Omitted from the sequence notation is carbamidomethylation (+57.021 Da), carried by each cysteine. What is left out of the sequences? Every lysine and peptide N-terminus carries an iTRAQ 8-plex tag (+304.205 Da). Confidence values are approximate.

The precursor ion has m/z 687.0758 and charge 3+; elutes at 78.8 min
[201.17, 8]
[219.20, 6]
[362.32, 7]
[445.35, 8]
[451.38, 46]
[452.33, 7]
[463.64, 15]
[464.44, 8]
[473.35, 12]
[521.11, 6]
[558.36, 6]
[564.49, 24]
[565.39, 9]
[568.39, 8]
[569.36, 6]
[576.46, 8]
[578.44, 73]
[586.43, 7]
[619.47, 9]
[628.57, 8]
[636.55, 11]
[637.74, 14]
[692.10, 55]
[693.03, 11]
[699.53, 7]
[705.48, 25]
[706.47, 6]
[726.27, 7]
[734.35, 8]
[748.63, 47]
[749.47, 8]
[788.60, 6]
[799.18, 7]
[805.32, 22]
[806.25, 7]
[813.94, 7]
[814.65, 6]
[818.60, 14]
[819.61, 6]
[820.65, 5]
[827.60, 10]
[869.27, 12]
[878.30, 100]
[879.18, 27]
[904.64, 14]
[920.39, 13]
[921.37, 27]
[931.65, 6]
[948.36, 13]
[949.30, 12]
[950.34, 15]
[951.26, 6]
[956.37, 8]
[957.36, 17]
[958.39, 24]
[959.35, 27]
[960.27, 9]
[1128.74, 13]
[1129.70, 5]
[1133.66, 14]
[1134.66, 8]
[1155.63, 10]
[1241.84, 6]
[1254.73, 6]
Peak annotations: y1 = 451.38, y2 = 564.49, y5 = 904.64, y7 = 1128.74, y8 = 1241.84, y11++ = 799.18, b1 = 362.32, b3 = 576.46, b4 = 705.48, b5 = 818.60, b6 = 931.65, b8 = 1155.63, b8++ = 578.44, b9 = 1254.73, b10++ = 692.10, b11++ = 748.63, b12++ = 805.32, y4-NH3 = 788.60, b2-H2O = 445.35, b3-H2O = 558.36, y1 M+1 = 452.33, y2 M+1 = 565.39, b4 M+1 = 706.47, b5 M+1 = 819.61, y7 M+1 = 1129.70
Proposed peptide: GTIEILSDVQLIK and a sodium ion in place of a proton (+21.982 Da), position not fixed by the fragments (strong, 90%)
Protein: Large ribosomal subunit protein uL10 (Rplp0, P19945)
Residues: 150-162
Measured neutral mass: 2058.206 Da

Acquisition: Sample origin: Rattus rattus. The proteins underwent trypsin digestion. Note that the data were acquired on LTQ Orbitrap Velos with CID fragmentation. Fragment m/z values are accurate only to about 0.5.